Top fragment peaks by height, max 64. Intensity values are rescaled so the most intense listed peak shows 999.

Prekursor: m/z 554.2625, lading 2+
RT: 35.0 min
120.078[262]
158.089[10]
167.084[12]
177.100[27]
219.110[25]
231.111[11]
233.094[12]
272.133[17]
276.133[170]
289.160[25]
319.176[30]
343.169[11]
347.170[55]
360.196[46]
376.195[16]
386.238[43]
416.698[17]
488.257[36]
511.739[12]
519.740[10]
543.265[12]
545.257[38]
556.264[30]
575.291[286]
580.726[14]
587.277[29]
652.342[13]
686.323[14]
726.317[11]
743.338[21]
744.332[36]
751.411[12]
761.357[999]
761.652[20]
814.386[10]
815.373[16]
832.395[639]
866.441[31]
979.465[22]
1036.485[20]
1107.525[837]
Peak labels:
Imm-F: 120.078
y2-NH3+: 272.133
b3+: 276.133
y2+: 289.160
a4+: 319.176
y3-NH3+: 343.169
b4+: 347.170
y3+: 360.196
y8++: 416.698
y4+: 488.257
precursor-H2O++: 545.257
y5+: 575.291
y6-H2O+: 686.323
y7-H2O+: 743.338
y7-NH3+: 744.332
y7+: 761.357
y8-H2O+: 814.386
y8-NH3+: 815.373
y8+: 832.395
y9+: 979.465
y10+: 1036.485
Peptide: AGFAGESQANR, probability 0.99
Modified residues: none
Calculated monoisotopic mass: 1106.5105 Da
Intensity explained: 70%
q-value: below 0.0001

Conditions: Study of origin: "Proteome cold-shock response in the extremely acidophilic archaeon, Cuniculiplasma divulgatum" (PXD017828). The analysed material came from Cuniculiplasma divulgatum. Sample conditions: strain: S5 (JCM 30642T); material: cells; medium: modified DSMZ medium 88. The digest was prepared with trypsin.